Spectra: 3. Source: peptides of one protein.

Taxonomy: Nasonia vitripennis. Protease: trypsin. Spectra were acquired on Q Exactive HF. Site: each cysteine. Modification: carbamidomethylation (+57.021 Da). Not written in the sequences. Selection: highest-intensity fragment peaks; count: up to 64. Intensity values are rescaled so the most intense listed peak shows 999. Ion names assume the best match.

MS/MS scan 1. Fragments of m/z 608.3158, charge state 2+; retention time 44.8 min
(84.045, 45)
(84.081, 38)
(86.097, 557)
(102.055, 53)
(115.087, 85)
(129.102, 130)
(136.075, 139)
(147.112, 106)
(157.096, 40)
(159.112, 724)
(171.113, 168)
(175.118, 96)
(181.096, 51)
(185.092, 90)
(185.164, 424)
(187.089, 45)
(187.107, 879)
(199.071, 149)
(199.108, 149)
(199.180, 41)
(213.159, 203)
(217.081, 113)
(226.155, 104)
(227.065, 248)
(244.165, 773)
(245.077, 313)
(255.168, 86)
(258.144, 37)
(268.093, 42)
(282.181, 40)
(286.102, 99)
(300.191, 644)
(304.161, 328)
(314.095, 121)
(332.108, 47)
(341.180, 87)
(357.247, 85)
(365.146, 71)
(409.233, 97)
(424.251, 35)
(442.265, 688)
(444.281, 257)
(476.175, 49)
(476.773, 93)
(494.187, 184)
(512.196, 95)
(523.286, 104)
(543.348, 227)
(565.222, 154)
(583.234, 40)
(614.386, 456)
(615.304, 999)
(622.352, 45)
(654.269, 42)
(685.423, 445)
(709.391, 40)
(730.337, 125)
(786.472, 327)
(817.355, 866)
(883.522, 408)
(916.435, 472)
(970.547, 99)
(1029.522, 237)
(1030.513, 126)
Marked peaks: imm. E-H2O (84.045); imm. L/I (86.097); imm. E (102.055); a2 (159.112); y1 (175.118); int. VL-CO (185.164); b2 (187.107); int. VL (213.159); b3-H2O (282.181); b3 (300.191); y2 (304.161); y5 (615.304); y6 (730.337); y7 (817.355); y8 (916.435); y9 (1029.522)
Proposed sequence: SVLVSDPVDER, probability 98%
Probable co-eluting peptide: EDSPTAAVSLPK (2+, m/z 607.82): y1 (147.112); y2 (244.165); b2 (245.077); b3 (332.108); y3 (357.247); y4 (444.281); y5 (543.348); y6 (614.386); y7 (685.423); y8 (786.472); y9 (883.522)

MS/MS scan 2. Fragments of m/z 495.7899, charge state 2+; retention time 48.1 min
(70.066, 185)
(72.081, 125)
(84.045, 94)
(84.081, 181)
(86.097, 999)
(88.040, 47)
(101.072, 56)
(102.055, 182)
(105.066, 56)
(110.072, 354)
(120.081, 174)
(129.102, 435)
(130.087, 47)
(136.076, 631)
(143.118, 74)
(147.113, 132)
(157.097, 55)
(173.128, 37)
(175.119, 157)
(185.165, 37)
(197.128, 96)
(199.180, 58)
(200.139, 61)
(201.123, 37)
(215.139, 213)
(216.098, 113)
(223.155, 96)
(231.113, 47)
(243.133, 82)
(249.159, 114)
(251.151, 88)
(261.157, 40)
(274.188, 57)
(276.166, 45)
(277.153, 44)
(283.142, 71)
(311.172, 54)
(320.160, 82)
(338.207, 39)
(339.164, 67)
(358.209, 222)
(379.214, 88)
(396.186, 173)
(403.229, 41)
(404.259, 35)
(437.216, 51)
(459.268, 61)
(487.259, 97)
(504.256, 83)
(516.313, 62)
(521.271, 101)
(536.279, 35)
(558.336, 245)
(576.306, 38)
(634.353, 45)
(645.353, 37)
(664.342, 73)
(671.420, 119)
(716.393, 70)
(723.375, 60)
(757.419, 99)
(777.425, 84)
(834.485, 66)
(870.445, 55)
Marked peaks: imm. V (72.081); imm. L/I (86.097); a2 (129.102); imm. Y (136.076); b2 (157.097); y1 (175.119); b3 (320.160); y4 (459.268); y5 (558.336); y6 (671.420); y7 (834.485)
Proposed sequence: GVYIVNVAR, probability 99%
Probable co-eluting peptide: QFAELEVR (2+, m/z 496.26): y2 (274.188); y3 (403.229); y4 (516.313); y5 (645.353); y6 (716.393)

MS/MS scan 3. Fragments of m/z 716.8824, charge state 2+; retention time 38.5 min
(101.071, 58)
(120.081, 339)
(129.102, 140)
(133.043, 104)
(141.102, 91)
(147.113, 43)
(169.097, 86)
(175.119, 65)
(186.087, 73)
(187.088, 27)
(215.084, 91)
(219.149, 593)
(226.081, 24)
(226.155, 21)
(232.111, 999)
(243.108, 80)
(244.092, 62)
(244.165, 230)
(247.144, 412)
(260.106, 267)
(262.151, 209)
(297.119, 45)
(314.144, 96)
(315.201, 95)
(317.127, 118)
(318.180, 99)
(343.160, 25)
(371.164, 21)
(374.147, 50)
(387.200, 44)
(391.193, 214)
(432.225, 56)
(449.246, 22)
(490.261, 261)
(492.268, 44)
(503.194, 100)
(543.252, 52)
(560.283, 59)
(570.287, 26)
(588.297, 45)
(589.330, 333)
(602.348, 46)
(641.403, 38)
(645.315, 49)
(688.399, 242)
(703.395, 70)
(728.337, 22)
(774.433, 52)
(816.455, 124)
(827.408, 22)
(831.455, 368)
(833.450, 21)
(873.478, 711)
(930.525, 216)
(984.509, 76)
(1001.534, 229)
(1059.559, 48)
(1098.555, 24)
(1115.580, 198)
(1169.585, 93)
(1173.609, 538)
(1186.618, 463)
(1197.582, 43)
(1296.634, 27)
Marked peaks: imm. Q (101.071); imm. F (120.081); y1 (175.119); int. AN (186.087); a2 (219.149); int. NQ (243.108); b2 (247.144); y2 (262.151); int. ANQ (314.144); b3 (318.180); int. ANQG (371.164); y3 (391.193); b4 (432.225); y4 (490.261); y9-H2O²⁺ (492.268); b5-NH3 (543.252); b5 (560.283); y5 (589.330); y6 (688.399); b7-NH3 (728.337); y7 (816.455); b8-NH3 (827.408); y8 (873.478); y9-NH3 (984.509); y9 (1001.534); y10-NH3 (1098.555); y10 (1115.580); y11-NH3 (1169.585); y11 (1186.618)
Proposed sequence: FVANQGQVVVESR, probability 99%
Probable co-eluting peptide: CVGGEVGATSSLAPK (2+, m/z 716.86): y1 (147.113); y2 (244.165); b2 (260.106); y3 (315.201); b3 (317.127); b4 (374.147); b5 (503.194); y6 (602.348); y7 (703.395); y8 (774.433); y9 (831.455); y10 (930.525); y11 (1059.559); y13 (1173.609)

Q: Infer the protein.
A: D-3-phosphoglycerate dehydrogenase (100116297, A0A7M7G255).

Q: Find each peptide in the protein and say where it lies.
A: SVLVSDPVDER (7-17), GVYIVNVAR (227-235), FVANQGQVVVESR (351-363).

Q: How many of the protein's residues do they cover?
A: Residues covered: 33; residues in the protein: 511; coverage: 6%.